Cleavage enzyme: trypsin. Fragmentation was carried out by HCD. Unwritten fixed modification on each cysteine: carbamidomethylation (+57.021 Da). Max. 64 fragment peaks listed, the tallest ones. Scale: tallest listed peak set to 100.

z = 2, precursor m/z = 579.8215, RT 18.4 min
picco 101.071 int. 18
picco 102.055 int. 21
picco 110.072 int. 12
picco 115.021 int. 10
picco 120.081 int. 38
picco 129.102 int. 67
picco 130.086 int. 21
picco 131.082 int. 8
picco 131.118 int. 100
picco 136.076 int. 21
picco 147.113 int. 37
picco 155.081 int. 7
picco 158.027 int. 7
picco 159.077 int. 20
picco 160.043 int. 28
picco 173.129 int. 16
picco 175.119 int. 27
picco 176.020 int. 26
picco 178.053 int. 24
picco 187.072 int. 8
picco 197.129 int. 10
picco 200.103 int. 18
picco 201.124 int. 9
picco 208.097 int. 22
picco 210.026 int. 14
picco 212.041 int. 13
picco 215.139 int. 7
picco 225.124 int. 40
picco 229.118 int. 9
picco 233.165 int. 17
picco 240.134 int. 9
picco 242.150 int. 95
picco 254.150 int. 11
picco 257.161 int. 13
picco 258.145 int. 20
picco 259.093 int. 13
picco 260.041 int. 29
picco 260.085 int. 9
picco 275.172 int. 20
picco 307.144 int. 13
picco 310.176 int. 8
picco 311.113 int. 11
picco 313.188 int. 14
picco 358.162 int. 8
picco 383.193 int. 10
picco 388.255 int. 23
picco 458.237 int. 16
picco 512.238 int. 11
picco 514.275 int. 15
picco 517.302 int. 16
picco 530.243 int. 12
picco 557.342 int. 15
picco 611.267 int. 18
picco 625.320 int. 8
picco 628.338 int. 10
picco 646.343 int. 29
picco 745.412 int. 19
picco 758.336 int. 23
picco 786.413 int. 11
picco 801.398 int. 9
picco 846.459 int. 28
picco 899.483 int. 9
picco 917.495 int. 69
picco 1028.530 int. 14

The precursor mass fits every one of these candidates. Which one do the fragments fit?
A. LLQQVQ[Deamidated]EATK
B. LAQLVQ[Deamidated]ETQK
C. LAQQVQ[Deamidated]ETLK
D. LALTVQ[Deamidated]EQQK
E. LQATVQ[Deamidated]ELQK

E. How many b and y ions match? 1 for A, 4 for B, 3 for C, 2 for D and 10 for E.

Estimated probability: 99%
Interpreted peaks: 101.071: Q immonium; 102.055: E immonium; 129.102: y1-H2O+; 130.086: y1-NH3+; 147.113: y1+; 225.124: b2-NH3+; 242.150: b2+; 257.161: y2-H2O+; 258.145: y2-NH3+; 275.172: y2+; 313.188: b3+; 358.162: VQ[Deamidated]E internal; 388.255: y3+; 514.275: y9-H2O++; 517.302: y4+; 625.320: b6-NH3+; 628.338: y5-H2O+; 646.343: y5+; 745.412: y6+; 846.459: y7+; 899.483: y8-H2O+; 917.495: y8+; 1028.530: y9-NH3+